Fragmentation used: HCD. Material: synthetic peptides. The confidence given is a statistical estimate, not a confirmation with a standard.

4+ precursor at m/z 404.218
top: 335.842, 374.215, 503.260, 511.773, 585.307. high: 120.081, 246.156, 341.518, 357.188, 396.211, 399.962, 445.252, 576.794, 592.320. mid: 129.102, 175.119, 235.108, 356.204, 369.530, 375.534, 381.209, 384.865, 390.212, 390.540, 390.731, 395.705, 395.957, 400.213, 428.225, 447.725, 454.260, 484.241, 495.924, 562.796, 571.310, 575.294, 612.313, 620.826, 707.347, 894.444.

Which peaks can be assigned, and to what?
120.081 is Imm-F, 175.119 is y1, 246.156 is y2, 341.518 is b9+++, 356.204 is y3-H2O, 357.188 is y3-NH3, 374.215 is y3, 390.540 is b10+++, 396.211 is b7-NH3++, 399.962 is precursor-NH3++++, 400.213 is precursor-NH3++++ iso1, 428.225 is y4-NH3, 445.252 is y4, 454.260 is b8++, 495.924 is y13+++, 503.260 is b9-NH3++, 511.773 is b9++, 575.294 is y5-NH3, 576.794 is b10-NH3++, 585.307 is b10++, 592.320 is y5, 612.313 is b11-NH3++, 620.826 is b11++, 707.347 is y6

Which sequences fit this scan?
KDTGRLHVDFAQAR, 0.99

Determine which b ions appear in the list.
b8, b9, b10 and b11.

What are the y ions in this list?
y1, y2, y3, y4, y5, y6 and y13.